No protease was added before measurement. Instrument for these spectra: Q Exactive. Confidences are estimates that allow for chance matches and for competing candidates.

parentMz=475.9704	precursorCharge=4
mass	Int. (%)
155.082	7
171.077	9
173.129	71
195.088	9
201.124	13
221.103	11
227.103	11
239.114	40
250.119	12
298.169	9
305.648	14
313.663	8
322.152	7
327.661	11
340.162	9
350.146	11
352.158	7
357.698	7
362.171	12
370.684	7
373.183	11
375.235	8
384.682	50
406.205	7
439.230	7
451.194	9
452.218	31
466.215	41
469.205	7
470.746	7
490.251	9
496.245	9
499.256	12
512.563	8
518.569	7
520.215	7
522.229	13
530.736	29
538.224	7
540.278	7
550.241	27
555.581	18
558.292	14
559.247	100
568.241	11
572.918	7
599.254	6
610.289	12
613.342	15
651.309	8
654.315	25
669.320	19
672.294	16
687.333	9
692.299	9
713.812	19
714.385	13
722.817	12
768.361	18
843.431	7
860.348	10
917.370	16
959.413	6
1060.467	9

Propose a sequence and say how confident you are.
1) TVC(+57.02)RHNYEGPETHTSL 99%

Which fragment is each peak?
559.247: b9^2+
173.129: a2
384.682: b6^2+
466.215: b7^2+
239.114: internal-TH
530.736: b8^2+
550.241: b9-H2O^2+
654.315: b5
713.812: b12-H2O^2+
669.320: y6-H2O
768.361: b6
672.294: b11^2+
558.292: y5
201.124: b2
722.817: b12^2+
227.103: internal-PE
327.661: b5^2+
568.241: internal-C(+57.02)RHN
221.103: internal-TH-H2O
687.333: y6
340.162: internal-THT
1060.467: b8
439.230: y4-H2O
322.152: internal-THT-H2O
540.278: y5-H2O
469.205: internal-ETHT
155.082: internal-GP
599.254: b10-NH3^2+